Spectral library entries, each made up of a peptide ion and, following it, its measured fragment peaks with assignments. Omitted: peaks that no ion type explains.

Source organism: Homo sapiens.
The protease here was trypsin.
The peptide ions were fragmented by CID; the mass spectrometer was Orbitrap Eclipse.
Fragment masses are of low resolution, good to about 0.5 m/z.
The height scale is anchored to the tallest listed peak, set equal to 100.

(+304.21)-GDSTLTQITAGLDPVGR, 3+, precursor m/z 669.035
428.23	19	y4
543.27	26	y5
602.43	14	b9-H2O++
611.43	21	b9++
637.91	100	b10-H2O++
646.99	15	b10++
656.34	13	y6
675.39	22	b11++
713.37	42	y7
714.37	12	y7 M+1
731.97	49	b12++
778.33	13	b5
779.43	6	b5 M+1
784.40	13	y8
885.35	13	y9
886.52	5	y9 M+1
887.52	9	b15++
1007.50	6	b7
Probability correct: 99%